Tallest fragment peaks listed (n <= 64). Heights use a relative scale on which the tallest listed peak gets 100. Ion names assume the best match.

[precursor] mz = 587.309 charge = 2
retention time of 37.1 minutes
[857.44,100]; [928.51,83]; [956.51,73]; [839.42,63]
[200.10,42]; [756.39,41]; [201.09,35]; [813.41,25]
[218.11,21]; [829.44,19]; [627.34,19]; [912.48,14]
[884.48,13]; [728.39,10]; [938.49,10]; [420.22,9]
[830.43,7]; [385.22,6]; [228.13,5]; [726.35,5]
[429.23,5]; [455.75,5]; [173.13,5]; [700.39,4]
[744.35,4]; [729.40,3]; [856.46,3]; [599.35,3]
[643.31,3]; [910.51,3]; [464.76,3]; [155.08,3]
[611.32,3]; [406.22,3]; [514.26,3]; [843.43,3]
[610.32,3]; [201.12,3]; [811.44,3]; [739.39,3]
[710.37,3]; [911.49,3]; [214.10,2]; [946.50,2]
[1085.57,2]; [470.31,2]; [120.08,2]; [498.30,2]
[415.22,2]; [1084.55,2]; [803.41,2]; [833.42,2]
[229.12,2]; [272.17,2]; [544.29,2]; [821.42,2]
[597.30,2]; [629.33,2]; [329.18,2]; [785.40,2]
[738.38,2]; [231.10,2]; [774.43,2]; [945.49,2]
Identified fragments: b7 857.44; a8 928.51; b8 956.51; b7-H2O 839.42; y2-H2O 200.10; b6 756.39; y2-NH3 201.09; y2 218.11; a7 829.44; b5 627.34; a6 728.39; b8-H2O 938.49; b7-H2O²⁺ 420.22; b3 385.22; int(VQ) 228.13; b7²⁺ 429.23; a5 599.35; int(DRLE) 514.26; b5-NH3 610.32; a2 201.12; a4 470.31; b4 498.30; b9 1084.55; b2 229.12; int(TVQ) 329.18; b6-H2O 738.38; int(ET) 231.10; y8 945.49
Match: LDRLEETVQA
Confidence in the match: firm
Runners-up: n/a
Molecular formula: C49H84N14O19 | Explained intensity: 80% | Bonds covered: 8 of 9 | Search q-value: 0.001 | Protein: Coronin-1A (Coro1a, Q91ZN1) | Position in protein: 451-460 | Specificity: one end was not made by the enzyme

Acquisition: The sample was prepared from Rattus norvegicus. Peptides were generated by digestion with trypsin. Tandem mass spectra were obtained on Orbitrap Exploris 480 by means of HCD fragmentation.